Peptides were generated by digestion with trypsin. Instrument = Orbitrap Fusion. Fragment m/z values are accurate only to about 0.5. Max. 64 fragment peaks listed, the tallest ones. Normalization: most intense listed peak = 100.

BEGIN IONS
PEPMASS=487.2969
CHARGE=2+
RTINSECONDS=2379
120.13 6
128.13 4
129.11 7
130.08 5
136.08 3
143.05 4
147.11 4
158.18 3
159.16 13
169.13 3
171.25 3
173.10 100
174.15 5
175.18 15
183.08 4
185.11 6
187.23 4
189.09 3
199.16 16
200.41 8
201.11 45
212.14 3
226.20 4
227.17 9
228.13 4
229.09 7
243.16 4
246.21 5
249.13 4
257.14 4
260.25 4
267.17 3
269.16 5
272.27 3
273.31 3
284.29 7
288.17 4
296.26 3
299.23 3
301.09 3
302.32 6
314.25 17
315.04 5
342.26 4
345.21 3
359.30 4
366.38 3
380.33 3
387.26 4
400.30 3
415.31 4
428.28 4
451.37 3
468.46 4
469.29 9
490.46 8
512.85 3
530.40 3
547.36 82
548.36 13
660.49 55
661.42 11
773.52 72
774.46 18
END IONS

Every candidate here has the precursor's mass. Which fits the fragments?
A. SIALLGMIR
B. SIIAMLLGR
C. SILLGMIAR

C, which is SILLGMIAR. b and y ions with a match: 6 for A, 7 for B and 10 for C.

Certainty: confident, 99%
Peaks accounted for: 158.18 [y1-NH3] | 173.10 [a2] | 175.18 [y1] | 183.08 [b2-H2O] | 201.11 [b2] | 246.21 [y2] | 296.26 [b3-H2O] | 314.25 [b3] | 342.26 [y3-NH3] | 359.30 [y3] | 547.36 [y5] | 548.36 [y5 13C] | 660.49 [y6] | 661.42 [y6 13C] | 773.52 [y7] | 774.46 [y7 13C]